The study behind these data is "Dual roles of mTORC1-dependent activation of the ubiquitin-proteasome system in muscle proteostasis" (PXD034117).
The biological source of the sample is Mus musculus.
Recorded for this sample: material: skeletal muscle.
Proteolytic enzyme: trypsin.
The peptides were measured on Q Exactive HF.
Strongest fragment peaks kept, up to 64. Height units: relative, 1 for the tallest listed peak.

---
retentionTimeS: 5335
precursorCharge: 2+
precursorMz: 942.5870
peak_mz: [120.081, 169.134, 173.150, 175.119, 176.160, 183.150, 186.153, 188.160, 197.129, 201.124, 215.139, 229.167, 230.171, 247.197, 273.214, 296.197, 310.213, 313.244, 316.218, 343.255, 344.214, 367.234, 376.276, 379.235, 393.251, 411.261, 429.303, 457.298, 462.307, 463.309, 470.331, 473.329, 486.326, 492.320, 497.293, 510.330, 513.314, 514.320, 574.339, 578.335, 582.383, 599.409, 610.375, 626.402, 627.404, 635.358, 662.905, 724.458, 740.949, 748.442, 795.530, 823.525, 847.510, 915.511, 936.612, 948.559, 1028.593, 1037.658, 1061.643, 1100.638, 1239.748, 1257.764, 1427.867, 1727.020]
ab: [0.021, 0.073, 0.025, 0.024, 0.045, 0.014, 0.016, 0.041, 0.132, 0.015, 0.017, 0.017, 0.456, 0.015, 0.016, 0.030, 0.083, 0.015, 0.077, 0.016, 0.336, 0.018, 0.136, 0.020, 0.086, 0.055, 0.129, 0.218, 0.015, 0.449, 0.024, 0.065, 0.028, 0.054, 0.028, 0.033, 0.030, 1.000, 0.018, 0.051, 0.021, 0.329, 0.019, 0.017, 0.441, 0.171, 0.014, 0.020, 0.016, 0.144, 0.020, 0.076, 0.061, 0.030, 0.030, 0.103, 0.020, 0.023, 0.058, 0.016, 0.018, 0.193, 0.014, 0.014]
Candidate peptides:
1) (+229.16)-NLGIPVITVLGDSK(+229.16) (confidence 99%)
Mods: a TMT 6/10/11-plex tag on the N-terminus and a TMT 6/10/11-plex tag on K14
Mass error: +5.1 ppm
Cleavages seen: 13 of 13
Protein's organism: Mus musculus
Observed mass: 1883.159 Da
Peak labels: 376.28 y1; 463.31 y2; 578.34 y3; 635.36 y4; 748.44 y5; 847.51 y6; 948.56 y7; 1061.64 y8; 1257.76 y10; 1427.87 y12; 344.21 b1; 457.30 b2; 514.32 b3; 627.40 b4; 724.46 b5; 823.53 b6; 936.61 b7; 1037.66 b8; 1239.75 y10-H2O; 497.29 b3-NH3; 610.38 b4-NH3; 316.22 a1; 429.30 a2; 486.33 a3; 599.41 a4; 795.53 a6; 169.13 int(PV-CO); 197.13 int(PV); 201.12 int(TV); 215.14 int(IT); 310.21 int(IPV); 367.23 int(GIPV); 411.26 int(PVIT); 510.33 int(PVITV); 230.17 whole tag